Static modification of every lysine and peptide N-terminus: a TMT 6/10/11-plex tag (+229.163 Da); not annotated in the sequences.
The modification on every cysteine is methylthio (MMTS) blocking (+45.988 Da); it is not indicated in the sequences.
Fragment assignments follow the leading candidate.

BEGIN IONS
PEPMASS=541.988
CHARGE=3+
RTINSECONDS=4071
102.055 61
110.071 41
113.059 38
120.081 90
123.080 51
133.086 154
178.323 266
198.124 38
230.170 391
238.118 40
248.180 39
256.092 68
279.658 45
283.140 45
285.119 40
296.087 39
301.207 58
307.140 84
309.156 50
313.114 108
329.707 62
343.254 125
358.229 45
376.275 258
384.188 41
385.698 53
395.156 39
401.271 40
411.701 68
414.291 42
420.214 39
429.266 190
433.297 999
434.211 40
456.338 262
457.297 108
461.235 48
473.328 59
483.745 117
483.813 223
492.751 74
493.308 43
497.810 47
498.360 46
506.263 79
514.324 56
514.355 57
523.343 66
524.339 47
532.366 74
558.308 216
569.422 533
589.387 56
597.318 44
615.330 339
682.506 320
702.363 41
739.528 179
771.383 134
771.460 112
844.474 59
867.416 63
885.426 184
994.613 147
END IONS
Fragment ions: y1 376.28, y2 433.30, y3 532.37, y4 589.39, y6 885.43, b1 343.25, b2 456.34, b3 569.42, b4 682.51, b5 739.53, y3-H2O 514.36, y5-H3PO4²⁺ 329.71, y6-H2O 867.42, y6-H2O²⁺ 434.21, y7-H3PO4 844.47, b8-H3PO4 994.61, immonium E 102.06, intact tag 230.17
Matches: {"ILIIGES(+79.97)GVGK": "confident, 99%"}
Modified residues: phosphorylation on S7
Formula: C65[13C]8H129N14[15N]2O22P
Share of listed intensity explained: 51%
Backbone bonds with an ion: 9 of 10
Taxon: Mus musculus
Neutral mass: 1622.942 Da

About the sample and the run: Organism(s): Mus musculus. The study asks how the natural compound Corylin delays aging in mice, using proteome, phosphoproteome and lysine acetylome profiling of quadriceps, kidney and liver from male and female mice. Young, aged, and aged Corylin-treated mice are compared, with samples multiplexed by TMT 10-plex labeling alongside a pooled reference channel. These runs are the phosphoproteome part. Sample conditions: strain: C57BL/6J; material: quadriceps muscle; extract: TiO2 phosphopeptide enrichment (acetyl-lysine flow-through); sex: male; mixed groups: young, aged, aged + Corylin, pooled reference. Digested with trypsin. Which instrument? Orbitrap Fusion Lumos.